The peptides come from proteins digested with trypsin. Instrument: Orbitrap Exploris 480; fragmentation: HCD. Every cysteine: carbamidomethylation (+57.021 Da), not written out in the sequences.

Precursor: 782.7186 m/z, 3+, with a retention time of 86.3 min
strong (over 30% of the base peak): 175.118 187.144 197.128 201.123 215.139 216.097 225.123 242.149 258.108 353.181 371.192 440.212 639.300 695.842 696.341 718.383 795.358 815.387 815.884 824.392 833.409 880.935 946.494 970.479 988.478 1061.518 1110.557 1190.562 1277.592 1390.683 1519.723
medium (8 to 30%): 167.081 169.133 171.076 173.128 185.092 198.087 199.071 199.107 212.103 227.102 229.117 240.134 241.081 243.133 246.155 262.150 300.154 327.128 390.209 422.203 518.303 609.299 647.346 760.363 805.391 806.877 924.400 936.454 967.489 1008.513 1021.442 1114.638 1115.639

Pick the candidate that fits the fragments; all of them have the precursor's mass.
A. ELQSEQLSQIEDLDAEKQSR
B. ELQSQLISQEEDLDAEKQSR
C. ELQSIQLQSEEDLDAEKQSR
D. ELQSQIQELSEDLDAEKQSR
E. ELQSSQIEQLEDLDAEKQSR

Pick D, ELQSQIQELSEDLDAEKQSR. Totals of matched b and y ions: 13 for A, 15 for B, 14 for C, 21 for D and 13 for E.

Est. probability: 0.99
Peaks accounted for: 215.14: a2 | 1277.59: y11 | 353.18: b3-H2O | 175.12: y1 | 201.12: int LS | 815.88: y14-NH3++ | 718.38: y6 | 225.12: b2-H2O | 833.41: y7 | 216.10: int QS | 371.19: b3 | 880.94: y15++ | 824.39: y14++ | 1061.52: y9 | 639.30: y11++ | 1390.68: y12 | 1519.72: y13 | 242.15: int LQ | 1190.56: y10 | 258.11: int QE | 946.49: y8 | 695.84: y12++ | 440.21: b4-H2O | 988.48: y17++ | 243.13: b2 | 760.36: y13++ | 518.30: y4 | 229.12: int DL | 300.15: int LDA | 173.13: int LS-CO | 262.15: y2 | 647.35: y5 | 390.21: y3 | 198.09: int QS-H2O | 936.45: y16-NH3++